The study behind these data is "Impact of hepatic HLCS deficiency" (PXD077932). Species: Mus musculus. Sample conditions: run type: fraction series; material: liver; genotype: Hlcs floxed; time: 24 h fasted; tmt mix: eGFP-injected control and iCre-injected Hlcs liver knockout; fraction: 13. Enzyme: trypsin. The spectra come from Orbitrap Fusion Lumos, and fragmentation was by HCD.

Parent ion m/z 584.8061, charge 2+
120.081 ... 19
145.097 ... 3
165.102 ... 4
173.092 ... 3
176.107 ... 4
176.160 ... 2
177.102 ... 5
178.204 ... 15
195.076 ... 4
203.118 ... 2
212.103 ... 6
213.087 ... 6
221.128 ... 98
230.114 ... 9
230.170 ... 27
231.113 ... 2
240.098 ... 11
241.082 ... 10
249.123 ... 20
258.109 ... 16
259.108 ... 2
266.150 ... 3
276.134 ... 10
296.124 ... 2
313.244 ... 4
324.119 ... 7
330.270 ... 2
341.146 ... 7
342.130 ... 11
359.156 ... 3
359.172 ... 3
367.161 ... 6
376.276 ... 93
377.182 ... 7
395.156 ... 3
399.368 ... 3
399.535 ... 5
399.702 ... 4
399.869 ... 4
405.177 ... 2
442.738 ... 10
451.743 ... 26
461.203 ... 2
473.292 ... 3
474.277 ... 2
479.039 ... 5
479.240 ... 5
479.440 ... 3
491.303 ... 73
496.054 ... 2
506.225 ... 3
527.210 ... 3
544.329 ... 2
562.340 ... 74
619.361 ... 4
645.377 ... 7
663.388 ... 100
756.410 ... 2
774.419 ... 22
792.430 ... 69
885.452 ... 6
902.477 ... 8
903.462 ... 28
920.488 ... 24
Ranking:
1) TFQETADK(tmt), probability 99%
PTMs: a TMT 6/10/11-plex tag on K8 | Chemical formula: C48[13C]4H82N11[15N]O18 | Calculated monoisotopic mass: 1167.5975 Da | Error: +0.2 ppm | Cleavages seen: 6 of 7 | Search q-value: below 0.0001 | Species: Mus musculus | Order taken from the database: T1-F2
Ion assignments: y1 = 376.276 | y2 = 491.303 | y3 = 562.340 | y4 = 663.388 | y5 = 792.430 | y6 = 920.488 | b2 = 249.123 | b3 = 377.182 | b4 = 506.225 | y2-H2O = 473.292 | y2-NH3 = 474.277 | y3-H2O = 544.329 | y4-H2O = 645.377 | y5-H2O = 774.419 | y6-H2O = 902.477 | y6-NH3 = 903.462 | y6-H2O++ = 451.743 | b2-H2O = 231.113 | b3-H2O = 359.172 | a2 = 221.128 | internal TA-CO = 145.097 | internal TA = 173.092 | internal QE-CO = 230.114 | internal QE-H2O = 240.098 | internal QE = 258.109 | internal FQ = 276.134 | internal QET-H2O = 341.146 | internal QET = 359.156 | internal FQE = 405.177 | imm F = 120.081 | cleaved tag = 230.170